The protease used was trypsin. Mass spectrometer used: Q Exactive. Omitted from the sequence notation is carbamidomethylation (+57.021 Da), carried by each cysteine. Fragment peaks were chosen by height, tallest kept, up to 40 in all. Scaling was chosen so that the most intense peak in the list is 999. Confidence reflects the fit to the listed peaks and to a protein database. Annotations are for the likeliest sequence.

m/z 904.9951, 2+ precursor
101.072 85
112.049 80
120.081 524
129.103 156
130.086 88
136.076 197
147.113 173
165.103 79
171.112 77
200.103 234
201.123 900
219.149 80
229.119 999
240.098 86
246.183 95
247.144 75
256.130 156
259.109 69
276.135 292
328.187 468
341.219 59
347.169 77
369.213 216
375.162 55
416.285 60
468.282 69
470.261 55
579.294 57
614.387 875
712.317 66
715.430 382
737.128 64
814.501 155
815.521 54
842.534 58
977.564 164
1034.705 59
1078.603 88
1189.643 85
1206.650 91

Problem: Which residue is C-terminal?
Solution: That is lysine (K).

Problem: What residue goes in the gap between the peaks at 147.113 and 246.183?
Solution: Here the gap is 99.070, a match for valine (V) with its residue mass of 99.068.

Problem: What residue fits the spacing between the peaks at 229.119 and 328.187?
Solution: Gap of 99.068 observed, consistent with residue mass 99.068 for valine (V).

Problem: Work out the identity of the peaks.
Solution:
mz,ion
147.113,y1 +K
246.183,y2 +V
416.285,y4 +GI
614.387,y6 +PT
715.430,y7 +T
814.501,y8 +V
977.564,y9 +Y
1078.603,y10 +T
1206.650,y11 +Q
229.119,b2 +DI
328.187,b3 +V
129.103,y1-H2O
130.086,y1-NH3
1189.643,y11-NH3
201.123,a2
171.112,int(GI)
219.149,int(VF-CO)
247.144,int(VF)
256.130,int(PTG)
276.135,int(FQ)
369.213,int(PTGI)
468.282,int(PTGIV)
101.072,imm(Q)
120.081,imm(F)
136.076,imm(Y)

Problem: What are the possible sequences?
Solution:
* DIVFQQTYVTPTGIVK [high, 99%]

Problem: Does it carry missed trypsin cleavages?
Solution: None were missed.

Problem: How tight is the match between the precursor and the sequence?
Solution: The computed m/z is 904.9933; the error is therefore +2.0 ppm.

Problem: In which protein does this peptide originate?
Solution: Alkyl-dihydroxyacetonephosphate synthase (TPE_0629, S5ZSQ1, Treponema pedis), residues 255 to 270.